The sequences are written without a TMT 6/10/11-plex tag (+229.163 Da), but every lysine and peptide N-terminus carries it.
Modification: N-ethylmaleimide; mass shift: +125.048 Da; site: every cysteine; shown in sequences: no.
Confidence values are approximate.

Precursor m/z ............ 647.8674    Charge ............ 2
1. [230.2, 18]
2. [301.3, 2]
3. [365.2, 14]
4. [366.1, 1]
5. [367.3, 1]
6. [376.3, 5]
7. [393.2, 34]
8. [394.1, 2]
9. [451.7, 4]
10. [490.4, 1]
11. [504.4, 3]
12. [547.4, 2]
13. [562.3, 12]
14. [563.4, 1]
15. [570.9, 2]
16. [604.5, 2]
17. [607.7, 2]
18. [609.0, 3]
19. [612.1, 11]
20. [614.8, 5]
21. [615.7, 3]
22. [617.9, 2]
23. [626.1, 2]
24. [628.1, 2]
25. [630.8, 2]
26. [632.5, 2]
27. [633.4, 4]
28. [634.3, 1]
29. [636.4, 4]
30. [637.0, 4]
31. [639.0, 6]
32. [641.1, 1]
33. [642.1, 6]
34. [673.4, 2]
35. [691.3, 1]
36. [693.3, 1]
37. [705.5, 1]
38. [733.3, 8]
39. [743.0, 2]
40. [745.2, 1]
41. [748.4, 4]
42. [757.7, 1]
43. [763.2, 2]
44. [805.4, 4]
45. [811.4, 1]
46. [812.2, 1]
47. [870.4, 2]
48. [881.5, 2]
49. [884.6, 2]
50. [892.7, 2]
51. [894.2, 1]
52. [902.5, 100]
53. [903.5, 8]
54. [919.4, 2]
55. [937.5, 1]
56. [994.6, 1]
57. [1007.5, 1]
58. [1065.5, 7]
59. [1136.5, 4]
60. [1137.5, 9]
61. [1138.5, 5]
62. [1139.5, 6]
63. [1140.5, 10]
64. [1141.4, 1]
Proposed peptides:
1) YPGGEWK [0.99]
Matched intensity: 57%
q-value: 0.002
Protein match: Myoferlin (Myof, Q69ZN7)
Protein's organism: Mus musculus
Peak annotations:
365.2  a1
376.3  y1
393.2  b1
394.1  b1 13C
451.7  y6++
562.3  y2
563.4  y2 13C
639.0  prec-H2O++
733.3  b5
748.4  y4
805.4  y5
902.5  y6
903.5  y6 13C

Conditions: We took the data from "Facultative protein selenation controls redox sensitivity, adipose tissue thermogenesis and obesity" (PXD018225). The origin of the sample is Mus musculus. The proteins underwent trypsin digestion. Recorded with CID fragmentation (instrument: LTQ Orbitrap Velos). Expect fragment mass errors of up to 0.5 m/z.